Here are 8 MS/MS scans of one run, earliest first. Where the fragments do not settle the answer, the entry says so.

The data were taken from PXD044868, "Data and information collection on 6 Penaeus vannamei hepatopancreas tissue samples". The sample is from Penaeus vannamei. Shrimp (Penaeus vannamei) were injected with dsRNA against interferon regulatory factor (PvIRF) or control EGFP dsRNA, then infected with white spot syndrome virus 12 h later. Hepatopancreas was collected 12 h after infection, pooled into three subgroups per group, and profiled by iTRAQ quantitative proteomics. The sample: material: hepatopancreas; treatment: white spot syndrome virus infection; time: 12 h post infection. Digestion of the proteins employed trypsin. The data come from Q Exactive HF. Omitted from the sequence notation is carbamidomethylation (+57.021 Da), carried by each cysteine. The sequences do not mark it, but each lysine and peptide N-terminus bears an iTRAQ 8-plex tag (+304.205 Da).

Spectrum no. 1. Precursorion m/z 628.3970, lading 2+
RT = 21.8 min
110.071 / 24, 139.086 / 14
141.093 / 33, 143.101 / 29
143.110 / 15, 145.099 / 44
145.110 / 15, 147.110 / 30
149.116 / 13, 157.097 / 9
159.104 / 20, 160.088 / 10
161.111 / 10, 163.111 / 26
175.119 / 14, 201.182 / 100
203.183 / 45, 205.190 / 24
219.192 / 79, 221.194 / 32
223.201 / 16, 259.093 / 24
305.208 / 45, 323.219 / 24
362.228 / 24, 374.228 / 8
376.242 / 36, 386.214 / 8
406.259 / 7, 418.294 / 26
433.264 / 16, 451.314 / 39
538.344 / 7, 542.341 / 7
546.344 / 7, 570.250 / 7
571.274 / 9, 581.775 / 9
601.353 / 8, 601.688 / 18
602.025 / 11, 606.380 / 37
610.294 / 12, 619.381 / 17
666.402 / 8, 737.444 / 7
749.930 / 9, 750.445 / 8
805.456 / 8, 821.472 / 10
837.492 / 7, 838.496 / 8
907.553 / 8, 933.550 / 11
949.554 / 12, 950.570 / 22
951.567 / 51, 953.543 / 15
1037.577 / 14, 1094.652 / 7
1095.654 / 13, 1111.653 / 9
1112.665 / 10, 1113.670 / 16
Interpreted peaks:
* 451.314 = y_1
* 666.402 = y_4
* 737.444 = y_5
* 406.259 = b_1
* 619.381 = parent-18^2
Matches:
1. TIAGTGK	0.65
2. ITGSAAK	0.05
More than one peptide fits the precursor and some of the fragments.
Observed mass: 1254.779 Da

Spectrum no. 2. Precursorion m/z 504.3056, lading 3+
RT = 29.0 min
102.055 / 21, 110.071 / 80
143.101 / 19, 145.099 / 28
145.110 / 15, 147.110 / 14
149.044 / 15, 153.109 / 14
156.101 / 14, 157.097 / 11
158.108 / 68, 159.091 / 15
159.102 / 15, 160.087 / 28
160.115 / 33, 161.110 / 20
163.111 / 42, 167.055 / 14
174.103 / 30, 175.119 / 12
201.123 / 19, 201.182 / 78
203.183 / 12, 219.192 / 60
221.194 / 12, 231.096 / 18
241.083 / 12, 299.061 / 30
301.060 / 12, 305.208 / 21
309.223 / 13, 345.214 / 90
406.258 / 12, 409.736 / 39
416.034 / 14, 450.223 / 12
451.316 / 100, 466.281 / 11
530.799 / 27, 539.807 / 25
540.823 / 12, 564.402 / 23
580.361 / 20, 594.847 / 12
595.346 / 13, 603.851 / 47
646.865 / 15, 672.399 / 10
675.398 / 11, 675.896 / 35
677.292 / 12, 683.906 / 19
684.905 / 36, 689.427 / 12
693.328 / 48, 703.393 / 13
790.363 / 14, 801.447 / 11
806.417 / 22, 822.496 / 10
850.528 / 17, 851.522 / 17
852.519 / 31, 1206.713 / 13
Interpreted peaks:
* 451.316 = y_1
* 580.361 = y_2
* 822.496 = y_4
* 689.427 = b_3
* 345.214 = b_3^2
* 409.736 = b_4^2
* 466.281 = b_5^2
* 530.799 = b_6^2
* 672.399 = b_3-17
* 801.447 = b_4-17
* 102.055 = imm E
Matches:
1. RLDELEK	0.35
Observed mass: 1509.895 Da

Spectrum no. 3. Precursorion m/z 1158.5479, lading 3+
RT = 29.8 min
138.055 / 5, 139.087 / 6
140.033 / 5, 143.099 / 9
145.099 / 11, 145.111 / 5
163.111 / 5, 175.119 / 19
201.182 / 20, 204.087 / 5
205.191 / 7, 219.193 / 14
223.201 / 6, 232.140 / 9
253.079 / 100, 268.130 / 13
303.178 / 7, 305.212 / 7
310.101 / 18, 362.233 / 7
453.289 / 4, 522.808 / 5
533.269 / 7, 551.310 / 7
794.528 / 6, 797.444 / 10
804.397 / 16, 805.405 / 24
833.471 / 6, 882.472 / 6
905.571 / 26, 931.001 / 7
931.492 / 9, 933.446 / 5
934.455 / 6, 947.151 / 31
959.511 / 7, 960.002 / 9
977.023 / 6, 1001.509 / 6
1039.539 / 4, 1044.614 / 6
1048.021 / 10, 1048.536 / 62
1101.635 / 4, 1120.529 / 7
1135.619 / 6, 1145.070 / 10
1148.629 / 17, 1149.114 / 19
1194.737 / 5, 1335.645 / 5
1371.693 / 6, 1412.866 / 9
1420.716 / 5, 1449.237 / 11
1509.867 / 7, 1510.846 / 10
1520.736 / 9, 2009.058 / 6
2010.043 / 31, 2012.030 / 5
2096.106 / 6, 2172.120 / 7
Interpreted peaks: -
Matches: no confident match
Observed mass: 3472.622 Da

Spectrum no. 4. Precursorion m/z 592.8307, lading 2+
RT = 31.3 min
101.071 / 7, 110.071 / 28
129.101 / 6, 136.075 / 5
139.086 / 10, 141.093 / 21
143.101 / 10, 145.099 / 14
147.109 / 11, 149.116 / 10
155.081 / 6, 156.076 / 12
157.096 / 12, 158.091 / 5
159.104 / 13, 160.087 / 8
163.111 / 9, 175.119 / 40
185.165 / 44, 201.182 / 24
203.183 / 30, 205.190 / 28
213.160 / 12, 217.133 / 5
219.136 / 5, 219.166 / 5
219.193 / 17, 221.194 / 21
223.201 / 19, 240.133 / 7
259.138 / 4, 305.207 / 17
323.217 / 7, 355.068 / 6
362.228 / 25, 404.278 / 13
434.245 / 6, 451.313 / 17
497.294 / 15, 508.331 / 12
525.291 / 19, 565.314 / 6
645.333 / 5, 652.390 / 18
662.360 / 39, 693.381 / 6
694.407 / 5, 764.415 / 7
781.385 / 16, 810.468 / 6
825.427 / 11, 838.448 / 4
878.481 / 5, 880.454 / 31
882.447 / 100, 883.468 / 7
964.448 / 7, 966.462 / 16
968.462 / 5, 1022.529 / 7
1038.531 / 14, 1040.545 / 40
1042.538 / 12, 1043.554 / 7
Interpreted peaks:
* 175.119 = y_1
* 781.385 = y_7
* 404.278 = b_1
* 652.390 = b_3
* 810.468 = b_5
* 158.091 = y_1-17
Matches:
1. VFTSAAER	0.50
Observed mass: 1183.647 Da

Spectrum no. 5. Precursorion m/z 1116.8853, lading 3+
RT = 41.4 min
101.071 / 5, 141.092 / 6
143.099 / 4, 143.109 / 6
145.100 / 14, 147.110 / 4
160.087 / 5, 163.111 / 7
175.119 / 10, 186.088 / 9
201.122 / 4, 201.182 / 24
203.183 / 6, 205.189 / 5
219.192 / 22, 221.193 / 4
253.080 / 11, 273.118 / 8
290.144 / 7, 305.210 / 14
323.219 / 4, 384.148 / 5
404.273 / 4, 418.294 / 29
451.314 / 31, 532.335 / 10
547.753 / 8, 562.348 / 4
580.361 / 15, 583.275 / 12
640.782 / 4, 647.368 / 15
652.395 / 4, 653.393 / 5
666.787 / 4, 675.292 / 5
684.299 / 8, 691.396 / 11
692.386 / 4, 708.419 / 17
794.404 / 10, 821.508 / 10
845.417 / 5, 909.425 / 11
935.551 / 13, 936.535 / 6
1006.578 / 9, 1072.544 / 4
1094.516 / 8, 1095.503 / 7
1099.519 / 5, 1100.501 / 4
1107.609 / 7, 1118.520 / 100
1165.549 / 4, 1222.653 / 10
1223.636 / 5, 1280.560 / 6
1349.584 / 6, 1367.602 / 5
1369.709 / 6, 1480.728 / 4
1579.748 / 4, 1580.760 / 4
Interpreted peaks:
* 451.314 = y_1
* 580.361 = y_2
* 708.419 = y_3
* 821.508 = y_4
* 935.551 = y_5
* 1006.578 = y_6
* 1222.653 = y_8
* 1369.709 = y_9
* 418.294 = b_1
* 532.335 = b_2
* 647.368 = b_3
* 794.404 = b_4
* 562.348 = y_2-18
* 691.396 = y_3-17
* 1349.584 = b_10-17
* 273.118 = SGQ internal
* 101.071 = imm Q
* 305.210 = intact tag
Matches:
1. INDM(+15.99)NGQADSLVESGQFDTANIQEK	0.99
Calculated monoisotopic mass: 3347.6401 Da | Share of listed intensity explained: 36% | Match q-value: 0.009 | Species: Penaeus vannamei | Observed mass: 3347.634 Da | Order taken from the database: N5-Q16, D18-T19

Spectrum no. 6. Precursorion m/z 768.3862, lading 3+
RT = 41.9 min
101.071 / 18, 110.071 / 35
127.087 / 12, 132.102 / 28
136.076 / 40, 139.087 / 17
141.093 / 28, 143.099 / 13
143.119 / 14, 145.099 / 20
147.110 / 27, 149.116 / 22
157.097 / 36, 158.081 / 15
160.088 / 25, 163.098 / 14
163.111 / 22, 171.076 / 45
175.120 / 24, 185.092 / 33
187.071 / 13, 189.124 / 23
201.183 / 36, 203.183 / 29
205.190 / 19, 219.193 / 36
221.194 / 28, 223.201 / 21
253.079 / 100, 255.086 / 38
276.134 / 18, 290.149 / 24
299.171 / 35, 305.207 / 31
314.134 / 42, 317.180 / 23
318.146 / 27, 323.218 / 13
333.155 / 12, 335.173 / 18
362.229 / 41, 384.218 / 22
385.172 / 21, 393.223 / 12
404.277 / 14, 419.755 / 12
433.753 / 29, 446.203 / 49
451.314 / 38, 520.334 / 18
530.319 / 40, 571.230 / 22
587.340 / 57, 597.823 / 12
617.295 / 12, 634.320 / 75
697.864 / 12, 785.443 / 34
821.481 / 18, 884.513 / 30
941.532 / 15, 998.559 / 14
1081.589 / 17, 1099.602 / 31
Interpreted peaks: -
Matches: no peptide assigned
Observed mass: 2302.137 Da

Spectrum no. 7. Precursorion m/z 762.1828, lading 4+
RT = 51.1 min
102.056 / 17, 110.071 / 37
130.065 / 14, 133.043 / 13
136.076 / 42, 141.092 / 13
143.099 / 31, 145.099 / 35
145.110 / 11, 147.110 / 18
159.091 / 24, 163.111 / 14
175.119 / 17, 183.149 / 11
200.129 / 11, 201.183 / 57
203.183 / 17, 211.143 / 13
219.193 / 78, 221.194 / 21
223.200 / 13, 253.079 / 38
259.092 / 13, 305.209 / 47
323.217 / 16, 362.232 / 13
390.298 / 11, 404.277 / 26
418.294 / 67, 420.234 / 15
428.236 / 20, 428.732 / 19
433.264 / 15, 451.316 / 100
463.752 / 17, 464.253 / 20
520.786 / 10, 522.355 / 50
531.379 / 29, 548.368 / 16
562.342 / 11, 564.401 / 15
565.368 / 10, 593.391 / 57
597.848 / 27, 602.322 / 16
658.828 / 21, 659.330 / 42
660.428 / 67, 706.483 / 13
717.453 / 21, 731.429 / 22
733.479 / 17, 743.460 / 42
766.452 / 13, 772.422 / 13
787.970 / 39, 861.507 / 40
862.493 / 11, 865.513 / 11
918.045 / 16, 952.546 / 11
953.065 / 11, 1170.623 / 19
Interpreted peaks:
* 451.316 = y_1
* 522.355 = y_2
* 593.391 = y_3
* 706.483 = y_4
* 433.264 = b_1
* 597.848 = b_5^2
* 731.429 = b_8^2
* 787.970 = b_9^2
* 861.507 = b_10^2
* 918.045 = b_11^2
* 1170.623 = b_15^2
* 952.546 = b_12-18^2
* 953.065 = b_12-17^2
* 102.056 = imm E
* 133.043 = imm C(cam)
* 305.209 = intact tag
Matches:
1. QVDDKPLGIFLSCEEIAAK	0.99
Calculated monoisotopic mass: 3044.6984 Da | Share of listed intensity explained: 31% | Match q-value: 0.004 | Species: Penaeus vannamei | Observed mass: 3044.702 Da | Order taken from the database: V2-K5, P6-G8, S12-E15

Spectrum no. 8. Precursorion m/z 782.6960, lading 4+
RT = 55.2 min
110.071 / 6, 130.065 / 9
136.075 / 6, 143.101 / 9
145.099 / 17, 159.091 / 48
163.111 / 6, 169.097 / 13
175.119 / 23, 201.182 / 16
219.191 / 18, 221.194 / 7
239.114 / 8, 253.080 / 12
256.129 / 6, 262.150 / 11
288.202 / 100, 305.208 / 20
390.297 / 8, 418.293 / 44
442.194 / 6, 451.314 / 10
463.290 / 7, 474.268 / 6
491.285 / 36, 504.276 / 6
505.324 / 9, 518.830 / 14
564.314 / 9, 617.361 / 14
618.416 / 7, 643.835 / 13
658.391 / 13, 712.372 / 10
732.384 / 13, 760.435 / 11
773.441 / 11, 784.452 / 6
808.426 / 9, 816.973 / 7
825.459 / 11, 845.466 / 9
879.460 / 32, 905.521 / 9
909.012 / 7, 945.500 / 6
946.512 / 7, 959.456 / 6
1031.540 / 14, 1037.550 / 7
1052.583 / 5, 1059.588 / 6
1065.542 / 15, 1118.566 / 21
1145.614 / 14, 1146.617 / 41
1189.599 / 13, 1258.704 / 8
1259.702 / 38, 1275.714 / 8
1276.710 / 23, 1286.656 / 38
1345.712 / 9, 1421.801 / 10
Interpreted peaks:
* 175.119 = y_1
* 474.268 = y_4
* 712.372 = y_6
* 825.459 = y_7
* 1052.583 = y_9
* 518.830 = b_4^2
* 760.435 = b_8^2
* 816.973 = b_9^2
* 808.426 = y_7-17
* 1275.714 = y_11-18
* 1276.710 = y_11-17
* 1037.550 = y_18-18^2
* 909.012 = b_11-18^2
* 110.071 = imm H
Matches:
1. GELKPEQEITTIQNIITHGLER	0.90
Calculated monoisotopic mass: 3126.7498 Da | Share of listed intensity explained: 15% | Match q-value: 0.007 | Species: Penaeus vannamei | Observed mass: 3126.755 Da | Order taken from the database: G1-K4, P5-E8, T10-Q13, N14-I15, T17-H18, G19-E21